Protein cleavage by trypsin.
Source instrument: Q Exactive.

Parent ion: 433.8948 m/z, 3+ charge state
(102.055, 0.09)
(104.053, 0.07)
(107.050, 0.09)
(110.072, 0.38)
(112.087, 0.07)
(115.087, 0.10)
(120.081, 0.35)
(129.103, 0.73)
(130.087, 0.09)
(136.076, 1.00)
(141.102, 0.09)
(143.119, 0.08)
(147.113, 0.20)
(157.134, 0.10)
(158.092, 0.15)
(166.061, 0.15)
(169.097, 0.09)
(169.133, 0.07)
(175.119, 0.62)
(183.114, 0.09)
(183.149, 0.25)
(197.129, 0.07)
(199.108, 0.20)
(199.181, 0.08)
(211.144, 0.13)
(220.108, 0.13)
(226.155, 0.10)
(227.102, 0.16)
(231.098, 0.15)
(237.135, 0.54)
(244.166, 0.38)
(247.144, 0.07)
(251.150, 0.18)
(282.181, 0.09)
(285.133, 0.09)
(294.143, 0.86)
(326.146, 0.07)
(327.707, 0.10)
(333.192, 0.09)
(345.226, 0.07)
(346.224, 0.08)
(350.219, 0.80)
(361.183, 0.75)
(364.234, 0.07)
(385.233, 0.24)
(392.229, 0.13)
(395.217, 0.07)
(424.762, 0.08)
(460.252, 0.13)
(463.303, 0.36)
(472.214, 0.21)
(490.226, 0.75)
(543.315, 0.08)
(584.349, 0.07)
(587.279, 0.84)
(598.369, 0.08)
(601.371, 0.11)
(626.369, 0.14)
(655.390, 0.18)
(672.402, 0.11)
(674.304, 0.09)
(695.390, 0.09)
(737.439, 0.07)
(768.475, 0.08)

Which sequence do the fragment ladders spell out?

The precursor sits at m/z 433.8948 with charge 3+, so the neutral mass is 1298.663 Da.

y-ion ladder, read starting at the C-terminus, from H2O plus a proton (19.018):
y1 175.119: +156.101 = R
y(n) 361.183: +186.064 = possibly W, or A + D, or E + G
y(n) 490.226: +129.043 = E
y(n) 587.279: +97.053 = P
y(n) 674.304: +87.025 = S
What is left from the last y ion to MH+: 625.37 = a stretch that the mass alone does not identify

b series (read from the N-terminus; start 1.007, a proton):
b2 237.135: +236.128 = possibly H + V
b3 350.219: +113.084 = L/I
b4 463.303: +113.084 = L/I
b5 626.369: +163.066 = Y

So far the sequence reads <236.128>LLYSPE<186.064>R, with masses in place of the unread parts. Mass does not tell L from I, so L stands for either.

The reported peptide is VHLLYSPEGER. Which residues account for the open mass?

236.128 = VH (calculated 236.127)
186.064 = GE (calculated 186.064)
Its calculated mass is 1298.662 Da, and the precursor gives 1298.663.

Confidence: 99%
Annotation: 102.055 = imm. E, 110.072 = imm. H, 112.087 = imm. R-NH3, 136.076 = imm. Y, 158.092 = y1-NH3+, 175.119 = y1+, 199.108 = internal PE-CO, 227.102 = internal PE, 237.135 = b2+, 251.150 = internal HL, 294.143 = y5++, 350.219 = b3+, 361.183 = y3+, 364.234 = internal HLL, 463.303 = b4+, 472.214 = y4-H2O+, 490.226 = y4+, 587.279 = y5+, 598.369 = a5+, 626.369 = b5+, 674.304 = y6+, 695.390 = b6-H2O+